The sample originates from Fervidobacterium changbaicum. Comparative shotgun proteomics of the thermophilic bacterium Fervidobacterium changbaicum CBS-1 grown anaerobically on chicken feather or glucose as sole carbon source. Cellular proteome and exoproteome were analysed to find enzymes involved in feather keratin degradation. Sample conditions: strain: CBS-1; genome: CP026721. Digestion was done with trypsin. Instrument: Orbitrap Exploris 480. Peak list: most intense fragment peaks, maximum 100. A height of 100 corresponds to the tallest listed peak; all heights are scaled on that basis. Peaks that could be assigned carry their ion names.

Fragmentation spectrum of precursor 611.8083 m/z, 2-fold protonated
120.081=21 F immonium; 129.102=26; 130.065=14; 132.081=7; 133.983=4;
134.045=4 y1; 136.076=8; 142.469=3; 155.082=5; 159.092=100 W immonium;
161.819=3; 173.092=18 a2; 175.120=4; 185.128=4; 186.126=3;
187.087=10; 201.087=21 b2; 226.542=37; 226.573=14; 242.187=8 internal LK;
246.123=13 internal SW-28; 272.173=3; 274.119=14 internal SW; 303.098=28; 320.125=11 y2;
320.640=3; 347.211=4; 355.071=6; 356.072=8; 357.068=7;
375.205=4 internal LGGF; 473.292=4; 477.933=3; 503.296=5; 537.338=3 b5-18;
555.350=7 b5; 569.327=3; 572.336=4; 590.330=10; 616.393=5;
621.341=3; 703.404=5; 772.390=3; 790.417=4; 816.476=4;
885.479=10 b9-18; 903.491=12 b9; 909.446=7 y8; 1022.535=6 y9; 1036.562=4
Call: AELKLGGFSWD [0.99]
Modified residues: none | Formula: C57H83N13O17 | Precursor mass error: -0.8 ppm | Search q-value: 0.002 | Source protein: Peptide ABC transporter substrate-binding protein (CBS1_06675, A0ABX5QSF3) | Protein positions: 384-394 | Species: Fervidobacterium changbaicum | Precursor neutral mass: 1221.602 Da | Peptide ends: one end was not made by the enzyme | Order not shown by the fragments: A1-E2, K4-L5, G6-S9